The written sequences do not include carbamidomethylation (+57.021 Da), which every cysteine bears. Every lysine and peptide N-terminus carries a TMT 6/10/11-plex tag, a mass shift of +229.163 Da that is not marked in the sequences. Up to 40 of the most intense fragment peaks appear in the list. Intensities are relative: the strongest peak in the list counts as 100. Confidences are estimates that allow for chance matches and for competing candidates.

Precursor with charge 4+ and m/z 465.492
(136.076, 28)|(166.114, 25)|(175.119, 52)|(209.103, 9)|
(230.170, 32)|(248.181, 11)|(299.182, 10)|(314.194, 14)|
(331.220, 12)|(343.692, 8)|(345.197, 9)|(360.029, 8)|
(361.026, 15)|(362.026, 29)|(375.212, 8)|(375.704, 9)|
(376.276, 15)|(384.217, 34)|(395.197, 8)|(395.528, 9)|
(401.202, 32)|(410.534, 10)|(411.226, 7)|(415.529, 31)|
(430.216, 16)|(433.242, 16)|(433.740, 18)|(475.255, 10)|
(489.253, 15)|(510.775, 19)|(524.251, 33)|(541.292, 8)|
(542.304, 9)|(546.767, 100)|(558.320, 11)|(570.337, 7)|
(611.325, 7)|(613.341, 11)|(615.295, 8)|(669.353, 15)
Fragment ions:
136.076 Imm-Y
166.114 y2++
175.119 y1
209.103 internal HA
230.170 tag ion
314.194 y2-NH3
331.220 y2
343.692 b4++
345.197 b1
375.212 y6-H2O++
375.704 y6-NH3++
384.217 y6++
410.534 b8+++
489.253 b6++
541.292 b3-NH3
542.304 y4-NH3
546.767 b7++
558.320 b3
613.341 y5-NH3
615.295 b8++
669.353 b4-NH3
Interpretation: DRGQYQDHAIDRR
Estimated confidence: confident, 99%
Other candidates: n/a
Chemical formula: C74[13C]4H124N27[15N]O25
Theoretical neutral mass: 1857.9397 Da
Cleavages seen: 8 of 12
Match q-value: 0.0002
From protein: Scaffold attachment factor B2 (SAFB2, Q14151)
Order taken from the database: R2-G3, Y5-Q6, A9-D11

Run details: The sample was sourced from Homo sapiens. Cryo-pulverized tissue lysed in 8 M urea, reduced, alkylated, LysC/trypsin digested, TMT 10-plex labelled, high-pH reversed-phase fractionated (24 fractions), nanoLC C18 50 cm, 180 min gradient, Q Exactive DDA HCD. Sample details: material: lung tissue; clinical group: never-smoker lung adenocarcinoma without EGFR or ALK alteration; extract: tryptic peptides, high-pH reversed-phase fraction, global proteome; fraction: 9. Proteins were proteolysed with trypsin. The mass spectrometer used was Q Exactive, with HCD as the fragmentation method.